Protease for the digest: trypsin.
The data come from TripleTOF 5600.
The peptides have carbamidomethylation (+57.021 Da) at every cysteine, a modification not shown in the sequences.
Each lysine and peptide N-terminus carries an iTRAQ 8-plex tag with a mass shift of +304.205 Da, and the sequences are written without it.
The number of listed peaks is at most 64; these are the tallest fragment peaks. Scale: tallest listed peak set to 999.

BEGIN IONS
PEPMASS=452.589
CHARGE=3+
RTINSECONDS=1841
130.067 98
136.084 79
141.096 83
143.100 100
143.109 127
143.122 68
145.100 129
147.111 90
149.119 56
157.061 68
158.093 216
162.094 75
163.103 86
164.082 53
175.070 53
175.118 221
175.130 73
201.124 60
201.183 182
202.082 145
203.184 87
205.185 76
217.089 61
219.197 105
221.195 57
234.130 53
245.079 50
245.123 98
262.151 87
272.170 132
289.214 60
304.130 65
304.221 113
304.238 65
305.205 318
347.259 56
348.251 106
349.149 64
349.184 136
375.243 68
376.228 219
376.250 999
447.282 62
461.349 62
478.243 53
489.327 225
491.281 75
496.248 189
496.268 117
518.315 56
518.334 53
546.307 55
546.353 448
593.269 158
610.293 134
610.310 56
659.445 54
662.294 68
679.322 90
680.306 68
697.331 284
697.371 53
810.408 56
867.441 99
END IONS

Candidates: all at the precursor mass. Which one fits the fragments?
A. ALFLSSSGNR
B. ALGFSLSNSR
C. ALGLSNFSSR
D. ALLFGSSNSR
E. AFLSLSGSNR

C (ALGLSNFSSR). Matching b and y ions: 4 for A, 7 for B, 12 for C, 5 for D and 2 for E.

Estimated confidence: 0.99
Peak annotations: 157.061 (int(SS-H2O)) | 158.093 (y1-NH3) | 175.070 (int(SS)) | 175.118 (y1) | 201.124 (int(LS)) | 202.082 (int(SN)) | 245.123 (y2-NH3) | 262.151 (y2) | 348.251 (a1) | 349.149 (int(SNF)) | 349.184 (y3) | 376.250 (b1) | 478.243 (y4-H2O) | 489.327 (b2) | 496.248 (y4) | 546.353 (b3) | 593.269 (y5-NH3) | 610.293 (y5) | 659.445 (b4) | 679.322 (y6-H2O) | 680.306 (y6-NH3) | 697.331 (y6) | 810.408 (y7) | 867.441 (y8)